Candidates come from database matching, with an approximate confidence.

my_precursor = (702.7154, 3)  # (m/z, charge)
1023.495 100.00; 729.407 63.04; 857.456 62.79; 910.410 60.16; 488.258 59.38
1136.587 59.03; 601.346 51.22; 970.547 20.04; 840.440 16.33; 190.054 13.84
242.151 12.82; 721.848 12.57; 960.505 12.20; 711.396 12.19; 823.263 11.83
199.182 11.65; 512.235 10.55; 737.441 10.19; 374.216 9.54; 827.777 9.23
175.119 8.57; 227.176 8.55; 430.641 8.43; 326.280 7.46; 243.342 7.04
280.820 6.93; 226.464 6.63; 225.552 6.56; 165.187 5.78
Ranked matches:
1. (ac)-M(ox)DLANHGLILLQQLNAQR [0.99]
PTMs: acetylation on the N-terminus and oxidation on M1
Molecular formula: C90H152N28O28S
Bond coverage: 10 of 17
Protein match: Zinc finger and BTB domain-containing protein 2 (ZBTB2, Q8N680)
Protein positions: 1-18
Taxon: Homo sapiens
Ion assignments:
y1 175.12
y3 374.22
y4 488.26
y5 601.35
y6 729.41
y7 857.46
y8 970.55
b1 190.05
b8 910.41
b9 1023.50
b10 1136.59
y7-NH3 840.44
internal LI-CO 199.18
internal LI 227.18
internal LQ 242.15

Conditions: Organism(s): Homo sapiens. The proteins underwent trypsin digestion. MS/MS fragmentation: HCD.